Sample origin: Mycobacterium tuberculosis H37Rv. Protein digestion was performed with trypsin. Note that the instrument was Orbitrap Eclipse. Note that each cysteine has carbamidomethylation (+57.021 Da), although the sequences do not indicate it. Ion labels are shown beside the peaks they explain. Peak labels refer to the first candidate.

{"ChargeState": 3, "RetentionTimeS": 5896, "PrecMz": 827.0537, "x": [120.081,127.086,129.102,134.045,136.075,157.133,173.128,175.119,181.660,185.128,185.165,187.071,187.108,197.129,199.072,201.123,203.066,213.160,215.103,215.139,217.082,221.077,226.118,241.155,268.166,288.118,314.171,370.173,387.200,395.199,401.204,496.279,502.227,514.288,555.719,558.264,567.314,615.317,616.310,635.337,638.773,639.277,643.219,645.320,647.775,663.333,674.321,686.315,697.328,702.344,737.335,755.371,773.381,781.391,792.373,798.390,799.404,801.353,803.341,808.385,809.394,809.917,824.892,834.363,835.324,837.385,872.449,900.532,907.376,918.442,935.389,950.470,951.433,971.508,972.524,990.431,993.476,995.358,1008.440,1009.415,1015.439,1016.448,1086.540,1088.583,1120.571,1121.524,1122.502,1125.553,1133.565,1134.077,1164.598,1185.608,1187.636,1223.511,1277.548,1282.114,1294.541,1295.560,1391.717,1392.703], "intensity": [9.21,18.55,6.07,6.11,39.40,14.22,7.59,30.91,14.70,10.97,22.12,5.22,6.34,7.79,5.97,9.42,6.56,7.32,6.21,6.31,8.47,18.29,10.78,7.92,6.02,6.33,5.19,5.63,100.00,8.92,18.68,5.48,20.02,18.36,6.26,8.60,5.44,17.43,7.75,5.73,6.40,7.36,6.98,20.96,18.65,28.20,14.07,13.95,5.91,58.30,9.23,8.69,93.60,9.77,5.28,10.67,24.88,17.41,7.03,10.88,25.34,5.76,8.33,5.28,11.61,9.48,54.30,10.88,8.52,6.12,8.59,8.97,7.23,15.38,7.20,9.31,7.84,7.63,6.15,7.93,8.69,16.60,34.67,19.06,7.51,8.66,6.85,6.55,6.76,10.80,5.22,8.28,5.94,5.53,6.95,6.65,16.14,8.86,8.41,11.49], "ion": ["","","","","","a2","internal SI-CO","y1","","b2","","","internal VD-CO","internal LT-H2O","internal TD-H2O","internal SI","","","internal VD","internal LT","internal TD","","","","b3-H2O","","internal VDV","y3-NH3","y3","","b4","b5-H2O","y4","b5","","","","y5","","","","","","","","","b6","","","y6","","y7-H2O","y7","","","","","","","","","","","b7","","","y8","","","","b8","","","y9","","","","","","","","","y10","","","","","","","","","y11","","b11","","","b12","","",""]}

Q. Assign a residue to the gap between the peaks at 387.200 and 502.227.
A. The distance between the peaks is 115.027, which fits the residue mass of aspartate (D), 115.027.

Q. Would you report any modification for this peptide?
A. No, none to report.

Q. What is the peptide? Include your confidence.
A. ALTDICCTSSNAVDVVASIDPDR (confidence 99%)

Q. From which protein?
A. Quinolinate synthase (nadA, P9WJK1), residues 149 to 171.

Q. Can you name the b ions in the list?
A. b2, b4, b5, b6, b7, b8, b11 and b12.